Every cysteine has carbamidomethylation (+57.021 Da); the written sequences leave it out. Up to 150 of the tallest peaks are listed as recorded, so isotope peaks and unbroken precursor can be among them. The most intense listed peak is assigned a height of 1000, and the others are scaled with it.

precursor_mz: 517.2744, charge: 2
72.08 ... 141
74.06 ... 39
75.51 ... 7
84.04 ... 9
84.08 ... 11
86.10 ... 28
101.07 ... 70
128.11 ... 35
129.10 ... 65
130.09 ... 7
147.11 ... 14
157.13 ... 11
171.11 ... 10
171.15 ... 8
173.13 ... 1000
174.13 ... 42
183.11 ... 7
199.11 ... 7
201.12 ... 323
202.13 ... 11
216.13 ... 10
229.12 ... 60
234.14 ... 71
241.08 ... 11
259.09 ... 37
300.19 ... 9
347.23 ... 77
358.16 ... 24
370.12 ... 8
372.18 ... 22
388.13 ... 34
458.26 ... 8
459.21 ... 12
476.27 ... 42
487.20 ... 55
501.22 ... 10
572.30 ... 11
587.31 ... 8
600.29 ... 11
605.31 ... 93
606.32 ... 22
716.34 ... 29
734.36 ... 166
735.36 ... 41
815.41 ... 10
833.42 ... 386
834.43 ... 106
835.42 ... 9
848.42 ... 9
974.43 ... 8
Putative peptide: TVVEEELSK (confident)
Modifications: none
Formula: C44H76N10O18
Monoisotopic mass: 1032.5339 Da
Protein: 14-3-3-like protein (P52908)
Protein positions: 90-98
Species: Chlamydomonas reinhardtii
Fragment matches: 173.13 a2+ | 833.42 y7+ | 201.12 b2+ | 734.36 y6+ | 72.08 immonium V | 834.43 y7+ isotope | 605.31 y5+ | 347.23 y3+ | 234.14 y2+ | 129.10 y1-H2O+ | 229.12 int. VE | 487.20 int. VEEE | 174.13 a2+ isotope | 476.27 y4+ | 735.36 y6+ isotope | 74.06 a1+ | 259.09 int. EE | 388.13 int. EEE | 716.34 y6-H2O+ | 86.10 immonium L/I | 358.16 int. VEE | 372.18 int. EEL | 606.32 y5+ isotope | 147.11 y1+ | 459.21 int. EELS | 241.08 int. EE-H2O | 202.13 b2+ isotope | 84.08 immonium K-NH3 | 815.41 y7-H2O+ | 216.13 y2-H2O+ | 501.22 int. EEEL | 300.19 b3+ | 835.42 y7+ 2nd isotope | 84.04 immonium E-H2O | 458.26 y4-H2O+ | 370.12 int. EEE-H2O | 587.31 y5-H2O+ | 130.09 y1-NH3+ | 183.11 b2-H2O+

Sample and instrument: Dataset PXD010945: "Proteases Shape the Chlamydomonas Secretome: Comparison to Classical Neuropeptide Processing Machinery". The sample was sourced from Chlamydomonas reinhardtii. The sample: material: soluble secretome of mating gametes; extract: SDS-PAGE gel slice, tryptic digest. The digest was prepared with trypsin. Tandem mass spectra were obtained on Orbitrap Fusion.